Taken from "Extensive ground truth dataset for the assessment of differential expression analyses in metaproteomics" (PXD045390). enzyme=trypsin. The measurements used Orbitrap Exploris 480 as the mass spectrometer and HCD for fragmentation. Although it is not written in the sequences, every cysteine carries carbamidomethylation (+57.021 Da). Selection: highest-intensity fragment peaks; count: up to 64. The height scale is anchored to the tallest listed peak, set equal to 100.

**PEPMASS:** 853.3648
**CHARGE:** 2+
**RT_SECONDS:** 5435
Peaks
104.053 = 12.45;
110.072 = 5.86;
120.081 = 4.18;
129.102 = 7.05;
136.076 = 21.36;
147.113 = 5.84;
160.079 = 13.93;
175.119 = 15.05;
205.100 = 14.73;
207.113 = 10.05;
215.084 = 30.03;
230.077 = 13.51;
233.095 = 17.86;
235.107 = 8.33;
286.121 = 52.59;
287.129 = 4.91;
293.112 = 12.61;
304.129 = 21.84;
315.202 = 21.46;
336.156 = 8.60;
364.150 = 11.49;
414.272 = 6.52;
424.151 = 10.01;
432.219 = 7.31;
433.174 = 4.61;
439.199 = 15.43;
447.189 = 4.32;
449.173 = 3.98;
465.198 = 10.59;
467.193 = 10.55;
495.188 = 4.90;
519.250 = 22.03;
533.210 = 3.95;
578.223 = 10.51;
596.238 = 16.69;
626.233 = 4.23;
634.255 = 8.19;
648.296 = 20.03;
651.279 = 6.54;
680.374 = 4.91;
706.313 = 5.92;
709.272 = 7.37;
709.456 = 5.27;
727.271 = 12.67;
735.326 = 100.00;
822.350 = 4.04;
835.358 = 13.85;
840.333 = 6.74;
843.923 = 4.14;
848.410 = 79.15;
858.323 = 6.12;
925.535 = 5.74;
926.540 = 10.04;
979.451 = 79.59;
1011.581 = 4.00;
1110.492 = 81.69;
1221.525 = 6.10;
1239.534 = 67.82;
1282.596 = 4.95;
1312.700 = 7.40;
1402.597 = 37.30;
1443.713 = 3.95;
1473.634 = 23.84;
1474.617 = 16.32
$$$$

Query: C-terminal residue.
Arginine (R).

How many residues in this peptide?
Peptide length = 14 residues.

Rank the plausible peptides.
MTAYEMMLSESQER
P(correct): 99%

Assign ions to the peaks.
{"104.05": "Imm-M", "136.08": "Imm-Y", "175.12": "y(1)+", "205.10": "a(2)+", "207.11": "int AY-CO", "215.08": "b(2)-H2O+", "233.10": "b(2)+", "235.11": "int AY", "286.12": "b(3)-H2O+", "293.11": "int YE", "304.13": "b(3)+", "336.16": "int TAY", "364.15": "int AYE", "424.15": "int YEM", "432.22": "y(3)+", "439.20": "a(4)+", "465.20": "int TAYE", "467.19": "b(4)+", "495.19": "int AYEM", "519.25": "y(4)+", "578.22": "b(5)-H2O+", "596.24": "b(5)+", "648.30": "y(5)+", "709.27": "b(6)-H2O+", "727.27": "b(6)+", "735.33": "y(6)+", "848.41": "y(7)+", "858.32": "b(7)+", "979.45": "y(8)+", "1110.49": "y(9)+", "1221.53": "y(10)-H2O+", "1239.53": "y(10)+", "1402.60": "y(11)+", "1473.63": "y(12)+"}

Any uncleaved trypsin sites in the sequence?
There are none.

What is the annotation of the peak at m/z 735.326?
Peak m/z 735.326 -> y(6)+: the last 6 residues (SESQER), charge 1+.

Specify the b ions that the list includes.
b2, b3, b4, b5, b6 and b7.